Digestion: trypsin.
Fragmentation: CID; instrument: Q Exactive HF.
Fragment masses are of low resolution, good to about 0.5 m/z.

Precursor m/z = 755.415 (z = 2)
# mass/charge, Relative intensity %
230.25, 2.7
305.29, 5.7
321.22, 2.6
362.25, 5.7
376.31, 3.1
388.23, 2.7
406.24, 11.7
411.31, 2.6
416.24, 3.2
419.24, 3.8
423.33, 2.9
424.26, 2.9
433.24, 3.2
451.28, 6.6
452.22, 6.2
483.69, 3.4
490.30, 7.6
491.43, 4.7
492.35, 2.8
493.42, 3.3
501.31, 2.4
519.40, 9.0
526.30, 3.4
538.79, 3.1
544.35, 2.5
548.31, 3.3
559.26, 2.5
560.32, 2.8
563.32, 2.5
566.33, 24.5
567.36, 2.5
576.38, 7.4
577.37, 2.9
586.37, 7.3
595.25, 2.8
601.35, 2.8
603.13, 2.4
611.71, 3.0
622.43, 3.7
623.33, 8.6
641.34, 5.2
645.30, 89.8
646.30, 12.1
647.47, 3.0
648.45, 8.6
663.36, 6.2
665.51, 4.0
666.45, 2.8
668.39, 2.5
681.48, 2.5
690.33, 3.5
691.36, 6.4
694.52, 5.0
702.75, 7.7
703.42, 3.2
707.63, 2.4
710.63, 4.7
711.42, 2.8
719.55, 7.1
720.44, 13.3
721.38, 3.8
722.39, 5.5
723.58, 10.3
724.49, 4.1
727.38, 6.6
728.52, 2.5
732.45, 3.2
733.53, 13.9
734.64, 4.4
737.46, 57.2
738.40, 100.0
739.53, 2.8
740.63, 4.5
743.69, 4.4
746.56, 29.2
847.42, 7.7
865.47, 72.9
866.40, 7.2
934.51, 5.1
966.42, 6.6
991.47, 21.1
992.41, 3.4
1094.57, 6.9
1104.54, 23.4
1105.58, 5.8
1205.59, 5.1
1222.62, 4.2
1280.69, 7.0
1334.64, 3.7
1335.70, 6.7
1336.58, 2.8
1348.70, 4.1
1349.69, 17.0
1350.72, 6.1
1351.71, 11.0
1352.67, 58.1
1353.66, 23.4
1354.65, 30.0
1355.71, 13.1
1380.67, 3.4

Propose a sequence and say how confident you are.
[TMTpro]-TLGSSDTQQLR, very strong, 99%

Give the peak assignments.
406.24: b_1 | 416.24: y_3 | 501.31: b_2-H2O | 519.40: b_2 | 526.30: y_4-H2O | 544.35: y_4 | 548.31: a_3 | 576.38: b_3 | 577.37: b_3 isotope | 645.30: y_5 | 646.30: y_5 isotope | 663.36: b_4 | 722.39: a_5 | 732.45: b_5-H2O | 746.56: parent-H2O++ | 865.47: b_6 | 866.40: b_6 isotope | 934.51: y_8 | 966.42: b_7 | 991.47: y_9 | 992.41: y_9 isotope | 1094.57: b_8 | 1104.54: y_10 | 1105.58: y_10 isotope | 1205.59: b_9-NH3 | 1222.62: b_9 | 1335.70: b_10 | 1336.58: b_10 isotope

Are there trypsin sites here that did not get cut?
No missed sites.